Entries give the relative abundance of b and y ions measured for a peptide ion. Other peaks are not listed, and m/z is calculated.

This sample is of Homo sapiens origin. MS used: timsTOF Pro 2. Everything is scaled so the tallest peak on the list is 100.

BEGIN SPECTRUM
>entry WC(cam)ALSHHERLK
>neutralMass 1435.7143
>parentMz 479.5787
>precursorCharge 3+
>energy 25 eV
Product m/z      Height         Ion
    545.341         100          y4
    625.825          97       y10²⁺
    545.809          84        y9²⁺
    347.117          74          b2
    453.749          71        y7²⁺
    410.233          56        y6²⁺
    510.291          51        y8²⁺
    682.399          42          y5
    819.458          38          y6
    416.298          28          y3
   1019.574          25          y8
    531.238          24          b4
    418.154          23          b3
    755.329          22          b6
    645.812           5       b10²⁺
    906.490           5          y7
END SPECTRUM

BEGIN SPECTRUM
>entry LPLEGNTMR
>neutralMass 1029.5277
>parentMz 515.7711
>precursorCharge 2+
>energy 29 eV
Product m/z      Height         Ion
    707.314         100          y6
    820.398          40          y7
    578.271          35          y5
    521.250          17          y4
    453.271          16          b4
    917.451          10          y8
    510.292           8          b5
    725.383           6          b7
END SPECTRUM

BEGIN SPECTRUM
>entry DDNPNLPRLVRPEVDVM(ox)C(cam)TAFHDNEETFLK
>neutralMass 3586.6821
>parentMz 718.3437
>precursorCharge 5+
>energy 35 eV
Product m/z      Height         Ion
    758.897         100       b13²⁺
    880.441          71          y7
    566.767          61        y9²⁺
    407.265          54          y3
    640.301          53       y10²⁺
    995.468          48          y8
    806.359          40       y13²⁺
    766.337          26          b7
    508.313          17          y4
    808.431          16       b14²⁺
    637.356           8          y5
   1354.631           8       b23²⁺
END SPECTRUM

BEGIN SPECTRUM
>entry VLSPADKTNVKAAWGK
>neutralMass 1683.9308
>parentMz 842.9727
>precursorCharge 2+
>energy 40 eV
Product m/z      Height         Ion
    461.251         100          y4
    583.309          98          b6
    300.192          91          b3
    532.288          67          y5
    974.542          66          y9
   1217.664          66         y11
   1102.637          57         y10
   1153.658          51         b11
   1481.811          51         b14
    660.383          49          y6
    390.214          44          y3
    873.494          37          y8
   1472.786          27         y14
   1025.563          26         b10
   1385.754          12         y13
   1288.701          11         y12
   1295.732          11         b13
END SPECTRUM

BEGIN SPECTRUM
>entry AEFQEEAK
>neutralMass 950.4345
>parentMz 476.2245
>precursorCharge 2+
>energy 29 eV
Product m/z      Height         Ion
    751.362         100          y6
    218.150          73          y2
    476.235          73          y4
    604.294          58          y5
    347.193          38          y3
    880.405          37          y7
    605.257          31          b5
END SPECTRUM

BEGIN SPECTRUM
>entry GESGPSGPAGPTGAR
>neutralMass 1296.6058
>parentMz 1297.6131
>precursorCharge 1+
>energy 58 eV
Product m/z      Height         Ion
   1024.517         100         y12
   1111.549          78         y13
    797.342          70         b10
    783.411          56          y9
    726.389          53          y8
    967.496          47         y11
    501.278          41          y5
END SPECTRUM

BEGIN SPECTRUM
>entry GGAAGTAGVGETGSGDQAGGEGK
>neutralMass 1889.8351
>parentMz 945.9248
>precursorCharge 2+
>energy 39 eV
Product m/z      Height         Ion
    543.252         100          b8
    314.146          77          b5
    642.321          75          b9
    447.220          68          y5
    962.417          54         y11
    828.385          53         b11
   1348.598          53         y15
    699.342          50         b10
   1192.508          50         y13
    518.257          47          y6
    486.231          46          b7
    761.342          46          y8
    646.315          35          y7
   1249.529          32         y14
   1073.486          31         b14
    818.364          29          y9
   1063.465          26         y12
    929.432          24         b12
   1476.656           9         y17
END SPECTRUM

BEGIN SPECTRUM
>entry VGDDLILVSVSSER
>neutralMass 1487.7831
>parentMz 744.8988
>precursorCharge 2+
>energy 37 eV
Product m/z      Height         Ion
    763.394         100          y7
    726.403          82          b7
    876.479          79          y8
    664.326          63          y6
    577.294          54          y5
   1102.647          45         y10
    478.226          44          y4
    613.319          25          b6
   1217.674          25         y11
   1389.722          25         y13
    387.151          24          b4
    391.194          20          y3
    989.563          16          y9
    500.235           8          b5
END SPECTRUM